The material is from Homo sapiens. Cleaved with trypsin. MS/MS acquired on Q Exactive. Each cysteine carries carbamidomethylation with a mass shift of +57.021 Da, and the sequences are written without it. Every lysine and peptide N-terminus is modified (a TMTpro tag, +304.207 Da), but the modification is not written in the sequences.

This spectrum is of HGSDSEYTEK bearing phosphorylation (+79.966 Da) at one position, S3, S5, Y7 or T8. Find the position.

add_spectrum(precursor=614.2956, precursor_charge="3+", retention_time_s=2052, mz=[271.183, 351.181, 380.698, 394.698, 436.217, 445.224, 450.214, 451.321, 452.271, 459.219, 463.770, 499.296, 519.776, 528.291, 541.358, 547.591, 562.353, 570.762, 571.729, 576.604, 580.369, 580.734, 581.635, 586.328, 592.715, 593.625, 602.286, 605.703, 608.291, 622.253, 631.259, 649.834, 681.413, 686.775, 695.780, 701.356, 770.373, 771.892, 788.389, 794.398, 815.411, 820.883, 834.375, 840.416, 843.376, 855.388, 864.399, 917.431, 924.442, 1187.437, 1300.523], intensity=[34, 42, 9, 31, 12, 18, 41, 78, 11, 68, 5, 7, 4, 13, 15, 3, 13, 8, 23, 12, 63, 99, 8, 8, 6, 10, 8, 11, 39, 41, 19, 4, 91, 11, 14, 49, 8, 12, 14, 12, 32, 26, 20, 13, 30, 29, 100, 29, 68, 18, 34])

The site is Y7: HGSDSEY(ph)TEK. Evidence: b7 2+ at 580.734 and y3 at 681.413. Fits Y7. Does not fit T8. Ion evidence (b5 2+ at 394.698, b6 2+ at 459.219 and y4 at 924.442) fits Y7, not S5. A fit to b6 2+ at 459.219, b4 at 701.356 and y4 at 924.442 is obtained with Y7 and not with S3.

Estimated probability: 0.90
Assigned peaks: 351.18 is b4 2+, 394.70 is b5 2+, 450.21 is b6-H2O 2+, 451.32 is y1, 459.22 is b6 2+, 499.30 is b2, 562.35 is y2-H2O, 570.76 is y6 2+, 571.73 is b7-H2O 2+, 580.37 is y2, 580.73 is b7 2+, 581.64 is precursor-H3PO4 3+, 586.33 is b3, 608.29 is precursor-H2O 3+, 622.25 is b8-H2O 2+, 631.26 is b8 2+, 681.41 is y3, 686.78 is b9-H2O 2+, 695.78 is b9 2+, 701.36 is b4, 770.37 is b5-H2O, 788.39 is b5, 917.43 is b6, 924.44 is y4